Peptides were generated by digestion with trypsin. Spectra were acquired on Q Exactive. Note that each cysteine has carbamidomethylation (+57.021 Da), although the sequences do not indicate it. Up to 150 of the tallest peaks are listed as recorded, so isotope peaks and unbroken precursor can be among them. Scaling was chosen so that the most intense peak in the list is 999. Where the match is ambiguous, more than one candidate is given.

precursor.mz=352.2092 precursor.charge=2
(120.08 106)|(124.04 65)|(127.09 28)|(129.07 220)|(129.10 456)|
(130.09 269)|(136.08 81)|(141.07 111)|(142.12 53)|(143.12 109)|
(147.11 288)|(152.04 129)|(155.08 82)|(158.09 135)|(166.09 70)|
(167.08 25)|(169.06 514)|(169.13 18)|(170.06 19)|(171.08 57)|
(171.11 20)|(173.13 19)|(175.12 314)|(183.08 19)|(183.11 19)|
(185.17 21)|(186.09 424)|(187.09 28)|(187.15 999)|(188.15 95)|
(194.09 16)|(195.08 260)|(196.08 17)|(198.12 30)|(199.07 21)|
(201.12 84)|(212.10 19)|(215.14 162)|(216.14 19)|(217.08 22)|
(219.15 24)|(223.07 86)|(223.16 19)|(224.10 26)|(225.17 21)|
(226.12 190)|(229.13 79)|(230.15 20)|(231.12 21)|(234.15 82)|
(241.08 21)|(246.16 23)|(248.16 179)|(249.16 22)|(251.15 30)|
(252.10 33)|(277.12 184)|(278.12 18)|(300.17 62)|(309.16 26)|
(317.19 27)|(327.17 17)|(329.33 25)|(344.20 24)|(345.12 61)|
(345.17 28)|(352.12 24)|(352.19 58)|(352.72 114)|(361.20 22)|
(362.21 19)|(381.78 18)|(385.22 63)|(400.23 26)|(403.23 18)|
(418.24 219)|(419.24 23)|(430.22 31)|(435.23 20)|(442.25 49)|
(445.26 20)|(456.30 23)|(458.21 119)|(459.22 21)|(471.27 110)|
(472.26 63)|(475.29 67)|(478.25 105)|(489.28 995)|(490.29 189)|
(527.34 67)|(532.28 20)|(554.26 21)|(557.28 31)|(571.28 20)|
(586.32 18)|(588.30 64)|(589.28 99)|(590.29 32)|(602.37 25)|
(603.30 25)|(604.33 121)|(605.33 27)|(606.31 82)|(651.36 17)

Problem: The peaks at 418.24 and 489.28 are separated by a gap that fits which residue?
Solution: The peaks are 71.04 apart, matching alanine (A) with residue mass 71.04.

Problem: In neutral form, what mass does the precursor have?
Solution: It comes to 702.404 Da, via (m/z − 1.00728) × 2.

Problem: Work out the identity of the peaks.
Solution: y1-17 at 158.09, y1 at 175.12, a2 at 187.15, a2 isotope at 188.15, b2 at 215.14, b2 isotope at 216.14, y2-17 at 229.13, y2 at 246.16, y3-17 at 300.17, y3 at 317.19, y4-18 at 400.23, y4 at 418.24, y4 isotope at 419.24, y5-18 at 471.27, y5 at 489.28, y5 isotope at 490.29, y6 at 602.37

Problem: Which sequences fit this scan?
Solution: TLATAAR (secure)